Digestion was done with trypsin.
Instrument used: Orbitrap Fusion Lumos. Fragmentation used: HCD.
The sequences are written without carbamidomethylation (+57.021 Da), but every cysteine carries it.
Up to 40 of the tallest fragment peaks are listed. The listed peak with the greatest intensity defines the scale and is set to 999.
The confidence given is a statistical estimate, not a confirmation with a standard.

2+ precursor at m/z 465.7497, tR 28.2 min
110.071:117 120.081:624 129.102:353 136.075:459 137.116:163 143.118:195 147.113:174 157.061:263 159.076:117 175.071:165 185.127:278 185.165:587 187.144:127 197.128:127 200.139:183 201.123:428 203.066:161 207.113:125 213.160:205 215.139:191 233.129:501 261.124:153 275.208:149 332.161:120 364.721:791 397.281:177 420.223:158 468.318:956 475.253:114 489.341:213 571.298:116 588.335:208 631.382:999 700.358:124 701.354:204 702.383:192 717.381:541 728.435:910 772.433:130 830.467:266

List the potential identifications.
  SDPYALVR[Label:13C(6)15N(4)] (0.99)

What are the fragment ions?
136.075,Imm-Y
175.071,a2
185.127,y1
185.165,int. LV-CO
203.066,b2
213.160,int. LV
233.129,int. PY-CO
261.124,int. PY
332.161,int. PYA
364.721,y6++
397.281,y3
468.318,y4
631.382,y5
728.435,y6

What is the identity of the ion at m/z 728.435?
m/z 728.435 is due to y6, that is, the last 6 residues (PYALVR), charge 1+.

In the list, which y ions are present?
y1, y3, y4, y5 and y6.

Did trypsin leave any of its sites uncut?
Zero.